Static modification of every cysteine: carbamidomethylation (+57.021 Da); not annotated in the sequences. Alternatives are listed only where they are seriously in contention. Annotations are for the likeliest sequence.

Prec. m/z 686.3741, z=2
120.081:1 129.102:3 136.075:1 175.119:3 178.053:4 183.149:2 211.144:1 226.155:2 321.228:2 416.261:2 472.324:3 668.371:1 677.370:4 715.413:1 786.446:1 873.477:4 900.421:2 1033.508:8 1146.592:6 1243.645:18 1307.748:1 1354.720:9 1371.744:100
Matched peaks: 175.12 = y1 +R, 472.32 = y4 +ALL, 715.41 = y6 +QD, 786.45 = y7 +A, 873.48 = y8 +S, 1033.51 = y9 +C, 1146.59 = y10 +L, 1243.65 = y11 +P, 226.16 = b2 +KP, 900.42 = b8, 321.23 = b3-H2O, 677.37 = parent-H2O²⁺, 1371.74 = parent
Best candidate: KPLCSAQDALLR
Match probability: 99%
Mass error: -0.3 ppm
Matched intensity: 86%
Backbone bonds with an ion: 8 of 11
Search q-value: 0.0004
Observed mass: 1370.734 Da

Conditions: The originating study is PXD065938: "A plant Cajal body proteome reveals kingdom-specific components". The biological material was derived from Nicotiana benthamiana. Protease used: trypsin. The peak lists were processed by MaxQuant, which moves fragments of known charge to their 1+ m/z.